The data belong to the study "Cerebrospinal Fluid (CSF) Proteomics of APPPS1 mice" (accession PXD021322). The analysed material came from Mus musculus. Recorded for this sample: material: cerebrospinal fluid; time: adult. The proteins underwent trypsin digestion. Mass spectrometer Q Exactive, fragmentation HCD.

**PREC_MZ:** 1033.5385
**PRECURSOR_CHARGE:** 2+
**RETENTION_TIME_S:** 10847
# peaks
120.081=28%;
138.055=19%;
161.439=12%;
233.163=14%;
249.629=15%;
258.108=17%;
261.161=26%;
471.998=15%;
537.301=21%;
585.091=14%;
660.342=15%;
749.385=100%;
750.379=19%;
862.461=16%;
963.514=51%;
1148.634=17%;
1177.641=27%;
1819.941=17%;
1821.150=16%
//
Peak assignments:
m/z 537.301: y5+
m/z 749.385: y7+ +PD
m/z 862.461: y8+ +I
m/z 963.514: y9+ +T
m/z 1177.641: y11+ +TI
m/z 261.161: b2+ +FL
m/z 233.163: a2+
m/z 258.108: int. EQ
m/z 120.081: imm F
Suggested sequence: FLEQELETITIPDVYGAK
Confidence in the match: good
Close rivals: nothing close
Modified residues: none | Share of listed intensity explained: 65% | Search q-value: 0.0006 | Species: Mus musculus | Order taken from the database: F1-L2, E3-E7, T8-I9, P12-D13, V14-K18